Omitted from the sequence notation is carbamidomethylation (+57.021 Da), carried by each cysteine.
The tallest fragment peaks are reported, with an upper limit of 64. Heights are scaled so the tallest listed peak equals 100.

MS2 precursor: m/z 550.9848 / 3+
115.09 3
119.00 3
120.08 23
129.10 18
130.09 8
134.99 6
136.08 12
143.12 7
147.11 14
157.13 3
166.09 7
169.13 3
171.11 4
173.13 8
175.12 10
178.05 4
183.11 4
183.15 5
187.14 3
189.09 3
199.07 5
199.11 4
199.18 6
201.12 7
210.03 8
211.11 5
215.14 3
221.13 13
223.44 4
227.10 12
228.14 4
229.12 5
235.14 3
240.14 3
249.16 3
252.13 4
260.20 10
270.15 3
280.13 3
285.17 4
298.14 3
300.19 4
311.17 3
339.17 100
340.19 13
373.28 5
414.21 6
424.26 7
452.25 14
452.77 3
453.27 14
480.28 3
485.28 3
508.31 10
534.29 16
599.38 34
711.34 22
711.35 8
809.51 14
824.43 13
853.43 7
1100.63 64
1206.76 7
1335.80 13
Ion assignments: 147.11 is y1 +K; 260.20 is y2 +L; 373.28 is y3 +I; 187.14 is y3++; 599.38 is y5 +PE; 300.19 is y5++; 809.51 is y7 +PL; 1206.76 is y10 +QRL; 1335.80 is y11 +E; 129.10 is y1-H2O; 130.09 is y1-NH3; 199.07 is b2-H2O; 298.14 is b3-H2O; 711.34 is b6-H2O; 824.43 is b7-H2O; 189.09 is a2; 340.19 is internal LPE; 414.21 is internal EQR
Best match: ESVEQRLPLPEILK
How sure: firm, 99%
Modifications: none
Elemental formula: C74H127N19O23
Theoretical neutral mass: 1649.9352 Da
Precursor mass error: -1.6 ppm
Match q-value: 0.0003
From protein: Pre-rRNA-processing protein IPI3 (IPI3, P53877)
Precursor neutral mass: 1649.933 Da

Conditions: Organisms in this study: Chlamydomonas reinhardtii and Saccharomyces cerevisiae. Sample conditions: material: cell lysate; medium: full medium with 2% glucose; extract: GFP-Trap co-immunoprecipitation, on-bead tryptic digest. Digestion enzyme: trypsin. The instrument used was Q Exactive HF. These are deconvoluted peaks, so an ion of higher charge, the precursor included, can appear at its 1+ m/z.